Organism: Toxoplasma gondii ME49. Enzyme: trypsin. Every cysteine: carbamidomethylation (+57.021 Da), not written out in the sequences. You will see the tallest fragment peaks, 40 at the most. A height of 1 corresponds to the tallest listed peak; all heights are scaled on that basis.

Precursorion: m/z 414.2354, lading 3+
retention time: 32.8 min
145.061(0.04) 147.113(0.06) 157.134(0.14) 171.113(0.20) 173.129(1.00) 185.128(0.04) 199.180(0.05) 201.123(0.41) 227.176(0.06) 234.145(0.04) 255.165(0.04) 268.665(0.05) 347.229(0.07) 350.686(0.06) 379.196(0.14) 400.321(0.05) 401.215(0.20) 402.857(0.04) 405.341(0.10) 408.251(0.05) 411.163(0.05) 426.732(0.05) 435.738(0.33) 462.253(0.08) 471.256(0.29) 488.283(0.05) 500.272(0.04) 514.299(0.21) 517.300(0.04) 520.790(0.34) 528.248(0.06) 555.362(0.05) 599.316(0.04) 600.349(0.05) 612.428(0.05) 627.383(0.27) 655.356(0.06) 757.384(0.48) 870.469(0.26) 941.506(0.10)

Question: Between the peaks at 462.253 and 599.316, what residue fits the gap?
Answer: Observed difference: 137.063. Matching residue: histidine (H). Residue mass: 137.059.

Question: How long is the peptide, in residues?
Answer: The peptide has 12 residues.

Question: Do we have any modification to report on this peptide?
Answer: No, nothing to report.

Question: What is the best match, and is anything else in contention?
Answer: SLVAIGTHDLSK
Confidence: confident, 99%
Close rivals: none in contention

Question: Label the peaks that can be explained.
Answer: 147.113 (y1) | 234.145 (y2) | 347.229 (y3) | 462.253 (y4) | 599.316 (y5) | 350.686 (y6²⁺) | 757.384 (y7) | 379.196 (y7²⁺) | 870.469 (y8) | 435.738 (y8²⁺) | 941.506 (y9) | 471.256 (y9²⁺) | 520.790 (y10²⁺) | 201.123 (b2) | 426.732 (y8-H2O²⁺) | 173.129 (a2) | 157.134 (int AI-CO) | 171.113 (int VA) | 185.128 (int AI) | 411.163 (int GTHD)

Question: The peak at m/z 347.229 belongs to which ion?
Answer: Assignment for m/z 347.229: y3, i.e. the last 3 residues (LSK), charge 1+.

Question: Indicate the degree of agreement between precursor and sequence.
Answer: From the calculated m/z, 414.2347, an error of +1.7 ppm follows.

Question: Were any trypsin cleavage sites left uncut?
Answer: None.

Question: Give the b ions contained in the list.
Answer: b2.